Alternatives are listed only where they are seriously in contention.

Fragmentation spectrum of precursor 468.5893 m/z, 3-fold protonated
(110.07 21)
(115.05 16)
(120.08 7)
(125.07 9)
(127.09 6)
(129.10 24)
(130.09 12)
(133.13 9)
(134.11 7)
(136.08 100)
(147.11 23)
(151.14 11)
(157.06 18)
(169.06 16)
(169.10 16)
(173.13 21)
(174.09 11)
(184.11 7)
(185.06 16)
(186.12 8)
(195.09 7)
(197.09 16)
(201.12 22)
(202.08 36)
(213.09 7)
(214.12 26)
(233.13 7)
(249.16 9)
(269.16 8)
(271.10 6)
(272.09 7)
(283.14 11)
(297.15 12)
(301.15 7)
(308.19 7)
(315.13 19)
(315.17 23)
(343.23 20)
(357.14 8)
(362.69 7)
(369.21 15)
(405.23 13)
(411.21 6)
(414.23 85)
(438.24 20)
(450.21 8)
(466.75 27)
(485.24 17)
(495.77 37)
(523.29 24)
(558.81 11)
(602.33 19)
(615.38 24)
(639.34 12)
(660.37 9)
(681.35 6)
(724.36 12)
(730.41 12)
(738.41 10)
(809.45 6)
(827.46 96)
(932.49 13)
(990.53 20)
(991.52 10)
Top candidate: VNSLYPDGSKPVK
Confidence: 0.99
Modified residues: none
Formula: C63H102N16O20
Theoretical neutral mass: 1402.7456 Da
Mass error: +0.3 ppm
Matched intensity: 62%
Cleavages seen: 8 of 12
Protein: Transgelin (TAGLN, Q01995)
Stretches of unproven order: V1-N2, G8-K10, P11-V12
Annotated peaks: 136.08 [immonium Y] | 827.46 [y8] | 414.23 [b4] | 495.77 [y9²⁺] | 202.08 [NS internal] | 214.12 [b2] | 615.38 [y6] | 129.10 [y1-H2O] | 147.11 [y1] | 315.17 [NSL internal] | 201.12 [SL internal] | 173.13 [SL-CO internal] | 990.53 [y9] | 343.23 [y3] | 485.24 [PDGSK internal] | 197.09 [b2-NH3] | 405.23 [y8-H2O²⁺] | 130.09 [y1-NH3] | 730.41 [y7] | 297.15 [NSL-H2O internal] | 174.09 [NS-CO internal] | 283.14 [b3-H2O] | 186.12 [a2] | 357.14 [PDGS internal] | 308.19 [y6²⁺] | 213.09 [PD internal] | 301.15 [b3] | 809.45 [y8-H2O]

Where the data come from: Taxonomy: Homo sapiens. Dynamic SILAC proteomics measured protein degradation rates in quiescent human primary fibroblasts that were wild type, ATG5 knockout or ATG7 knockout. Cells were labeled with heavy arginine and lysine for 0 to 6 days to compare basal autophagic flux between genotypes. Experimental condition: strain: HCA2-hTert; material: primary fibroblasts; genotype: wild type; treatment: heavy SILAC labeling (13C6 Arg, 13C6 Lys); time: 4 days of labeling; medium: SILAC MEM with 15% dialyzed FBS; setting: confluent quiescent culture; fraction: 5. Note that fragmentation was by HCD.